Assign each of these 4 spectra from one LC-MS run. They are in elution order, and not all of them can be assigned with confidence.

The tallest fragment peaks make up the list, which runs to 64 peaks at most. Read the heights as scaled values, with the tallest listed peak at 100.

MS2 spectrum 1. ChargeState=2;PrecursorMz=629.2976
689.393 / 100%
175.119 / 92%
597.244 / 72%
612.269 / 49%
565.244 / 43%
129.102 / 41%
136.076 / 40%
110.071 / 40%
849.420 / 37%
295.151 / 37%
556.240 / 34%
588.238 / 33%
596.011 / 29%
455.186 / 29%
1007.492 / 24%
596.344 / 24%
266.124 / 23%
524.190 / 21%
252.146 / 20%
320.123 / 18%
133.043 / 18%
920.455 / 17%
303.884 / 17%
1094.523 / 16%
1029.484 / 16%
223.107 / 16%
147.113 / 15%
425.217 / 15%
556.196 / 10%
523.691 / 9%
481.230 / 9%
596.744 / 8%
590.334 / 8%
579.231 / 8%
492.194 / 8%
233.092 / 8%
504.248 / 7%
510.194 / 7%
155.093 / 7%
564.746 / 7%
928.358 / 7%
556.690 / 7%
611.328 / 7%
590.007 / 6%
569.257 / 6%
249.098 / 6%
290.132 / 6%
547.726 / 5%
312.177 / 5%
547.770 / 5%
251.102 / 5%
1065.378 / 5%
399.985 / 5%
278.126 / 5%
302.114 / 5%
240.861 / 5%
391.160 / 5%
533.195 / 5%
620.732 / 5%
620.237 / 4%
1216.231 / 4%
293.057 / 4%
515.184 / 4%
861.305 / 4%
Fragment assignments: y1 at 175.119; y6 at 689.393; y7 at 849.420; y7++ at 425.217; y8 at 920.455; y9 at 1007.492; y9++ at 504.248; y10 at 1094.523; y10++ at 547.770; b2 at 251.102; b2-H2O at 233.092; b3-H2O at 320.123; b4-H2O at 391.160; a2 at 223.107; int STT at 290.132; Imm-C(cam) at 133.043; Imm-Y at 136.076
Match: YSSAC(cam)PSTTKR
Estimated confidence: probable, 95%
Other contenders: none close
Calculated mass: 1256.5819 Da; Error: -1.0 ppm; Source protein: Isoform 4 of Microtubule-associated protein 2 (MAP2, P11137-4); Species: Homo sapiens; Order not fixed by the main ion series: P6-K10

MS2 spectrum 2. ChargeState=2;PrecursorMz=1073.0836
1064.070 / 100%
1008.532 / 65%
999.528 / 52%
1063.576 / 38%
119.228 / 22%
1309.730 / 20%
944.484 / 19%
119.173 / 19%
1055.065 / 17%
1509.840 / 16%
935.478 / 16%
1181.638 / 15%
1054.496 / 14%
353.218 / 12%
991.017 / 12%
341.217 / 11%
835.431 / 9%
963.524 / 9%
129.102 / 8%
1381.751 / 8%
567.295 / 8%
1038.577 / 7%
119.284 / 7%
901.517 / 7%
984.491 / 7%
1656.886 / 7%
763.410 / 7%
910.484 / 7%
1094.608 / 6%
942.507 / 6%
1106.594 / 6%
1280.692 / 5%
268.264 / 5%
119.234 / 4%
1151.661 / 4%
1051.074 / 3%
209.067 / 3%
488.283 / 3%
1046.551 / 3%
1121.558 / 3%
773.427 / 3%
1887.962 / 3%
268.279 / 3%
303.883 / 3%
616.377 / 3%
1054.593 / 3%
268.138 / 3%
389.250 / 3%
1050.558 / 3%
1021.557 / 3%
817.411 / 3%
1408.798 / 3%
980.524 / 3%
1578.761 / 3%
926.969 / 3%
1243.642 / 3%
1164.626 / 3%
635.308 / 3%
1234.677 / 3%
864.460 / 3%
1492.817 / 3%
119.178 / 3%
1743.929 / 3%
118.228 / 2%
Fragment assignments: no ion series assigned
Match: not identified

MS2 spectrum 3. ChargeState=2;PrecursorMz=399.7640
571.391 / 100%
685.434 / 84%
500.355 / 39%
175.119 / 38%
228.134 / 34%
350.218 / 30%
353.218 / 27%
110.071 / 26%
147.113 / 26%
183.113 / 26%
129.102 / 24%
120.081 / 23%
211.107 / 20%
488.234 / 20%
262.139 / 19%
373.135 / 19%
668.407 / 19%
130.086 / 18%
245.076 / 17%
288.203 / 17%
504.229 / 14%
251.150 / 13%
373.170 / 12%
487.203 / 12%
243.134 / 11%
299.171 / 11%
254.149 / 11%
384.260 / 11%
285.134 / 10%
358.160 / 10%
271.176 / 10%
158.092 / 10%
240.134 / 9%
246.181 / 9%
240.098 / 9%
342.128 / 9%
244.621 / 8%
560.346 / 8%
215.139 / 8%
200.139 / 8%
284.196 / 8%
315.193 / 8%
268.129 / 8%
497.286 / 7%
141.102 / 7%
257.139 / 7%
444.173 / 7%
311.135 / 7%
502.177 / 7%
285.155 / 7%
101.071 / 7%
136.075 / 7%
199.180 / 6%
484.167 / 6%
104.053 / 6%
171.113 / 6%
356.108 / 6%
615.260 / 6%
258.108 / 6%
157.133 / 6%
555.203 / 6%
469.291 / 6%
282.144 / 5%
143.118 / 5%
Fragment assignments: y1 at 175.119; y2 at 288.203; y4 at 500.355; y5 at 571.391; y6 at 685.434; b2 at 228.134; b3 at 299.171; y1-NH3 at 158.092; y3-NH3 at 384.260; y6-NH3 at 668.407; b2-NH3 at 211.107; b3-NH3 at 282.144; a2 at 200.139; a3 at 271.176; int AV-CO at 143.118; int AV at 171.113; int AVL at 284.196; int NAV at 285.155
Match: LNAVLIR
Estimated confidence: probable, 85%
Other contenders: none close
Calculated mass: 797.5123 Da; Error: +1.4 ppm; Source protein: Rho guanine nucleotide exchange factor 11 (ARHGEF11, O15085); Species: Homo sapiens; Order not fixed by the main ion series: V4-L5

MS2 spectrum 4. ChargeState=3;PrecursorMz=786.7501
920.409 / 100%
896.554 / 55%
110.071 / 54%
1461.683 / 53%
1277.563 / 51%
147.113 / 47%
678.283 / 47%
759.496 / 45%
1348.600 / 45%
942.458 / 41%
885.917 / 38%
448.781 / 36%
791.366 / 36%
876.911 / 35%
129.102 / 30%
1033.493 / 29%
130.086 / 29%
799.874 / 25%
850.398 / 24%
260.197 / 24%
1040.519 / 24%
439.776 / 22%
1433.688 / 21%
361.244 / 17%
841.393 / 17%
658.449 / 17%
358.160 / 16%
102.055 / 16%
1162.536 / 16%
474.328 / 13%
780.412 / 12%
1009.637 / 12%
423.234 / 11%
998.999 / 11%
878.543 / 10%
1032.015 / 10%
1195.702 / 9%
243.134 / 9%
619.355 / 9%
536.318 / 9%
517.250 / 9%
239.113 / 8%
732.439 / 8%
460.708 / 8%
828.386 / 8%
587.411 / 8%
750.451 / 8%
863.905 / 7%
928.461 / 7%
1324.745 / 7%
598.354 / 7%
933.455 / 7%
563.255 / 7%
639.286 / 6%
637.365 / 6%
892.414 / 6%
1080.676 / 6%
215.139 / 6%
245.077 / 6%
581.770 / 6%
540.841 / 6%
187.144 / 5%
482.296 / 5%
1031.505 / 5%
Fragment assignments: no ion series assigned
Match: no reliable match

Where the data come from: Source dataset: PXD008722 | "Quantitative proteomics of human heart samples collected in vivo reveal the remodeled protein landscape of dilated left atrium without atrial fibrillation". Source organism: Homo sapiens. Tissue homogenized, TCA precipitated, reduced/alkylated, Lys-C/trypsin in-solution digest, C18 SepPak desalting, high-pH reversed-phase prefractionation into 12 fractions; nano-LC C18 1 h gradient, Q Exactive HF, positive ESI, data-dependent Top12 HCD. Sample details: material: right atrium biopsy; clinical group: mitral valve regurgitation; fraction: 1. Proteolysis was carried out with trypsin. Precursor fragmentation: HCD.